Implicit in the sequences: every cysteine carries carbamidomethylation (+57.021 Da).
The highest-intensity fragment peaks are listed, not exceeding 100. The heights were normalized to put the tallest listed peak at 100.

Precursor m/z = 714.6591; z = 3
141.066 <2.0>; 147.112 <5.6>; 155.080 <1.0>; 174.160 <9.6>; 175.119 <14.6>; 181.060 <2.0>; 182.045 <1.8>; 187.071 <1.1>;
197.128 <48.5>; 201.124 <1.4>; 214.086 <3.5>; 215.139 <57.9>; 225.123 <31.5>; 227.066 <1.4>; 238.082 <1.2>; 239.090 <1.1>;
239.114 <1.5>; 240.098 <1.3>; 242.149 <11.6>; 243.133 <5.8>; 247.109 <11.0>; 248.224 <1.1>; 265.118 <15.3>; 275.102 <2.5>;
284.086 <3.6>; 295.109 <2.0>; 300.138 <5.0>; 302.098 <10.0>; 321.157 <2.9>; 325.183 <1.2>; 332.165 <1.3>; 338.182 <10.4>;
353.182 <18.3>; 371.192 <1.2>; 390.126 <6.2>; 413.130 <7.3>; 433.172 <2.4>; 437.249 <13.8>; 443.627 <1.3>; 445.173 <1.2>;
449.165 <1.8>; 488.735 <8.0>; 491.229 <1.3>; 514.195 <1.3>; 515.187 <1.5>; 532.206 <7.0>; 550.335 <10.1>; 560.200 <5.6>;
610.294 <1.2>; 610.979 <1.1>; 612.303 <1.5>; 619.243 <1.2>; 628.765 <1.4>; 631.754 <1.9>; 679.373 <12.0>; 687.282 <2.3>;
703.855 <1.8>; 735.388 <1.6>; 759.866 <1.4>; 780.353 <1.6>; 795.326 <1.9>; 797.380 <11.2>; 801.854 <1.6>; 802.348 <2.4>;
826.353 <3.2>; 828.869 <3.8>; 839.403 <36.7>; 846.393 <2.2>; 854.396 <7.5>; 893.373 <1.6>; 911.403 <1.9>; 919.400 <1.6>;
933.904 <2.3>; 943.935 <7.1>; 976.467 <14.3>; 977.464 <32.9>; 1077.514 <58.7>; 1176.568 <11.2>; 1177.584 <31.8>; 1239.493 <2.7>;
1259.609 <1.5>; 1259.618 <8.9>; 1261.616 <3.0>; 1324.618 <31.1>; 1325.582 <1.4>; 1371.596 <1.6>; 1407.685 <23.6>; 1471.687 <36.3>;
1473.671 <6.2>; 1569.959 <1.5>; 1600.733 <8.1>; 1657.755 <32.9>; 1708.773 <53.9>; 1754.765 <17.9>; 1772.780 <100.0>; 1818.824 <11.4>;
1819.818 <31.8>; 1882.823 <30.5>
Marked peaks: no ion series assigned
Shortlist: none found

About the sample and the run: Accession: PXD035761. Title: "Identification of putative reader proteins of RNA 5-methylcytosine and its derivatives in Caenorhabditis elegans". Organism of origin: Caenorhabditis elegans. The sample: material: whole worm lysate, RNA bait pulldown; time: gravid adult; medium: NGM plates with E. coli HB101. The digestion used trypsin. These spectra were measured on Q Exactive. The peak lists were processed by MaxQuant, which moves fragments of known charge to their 1+ m/z.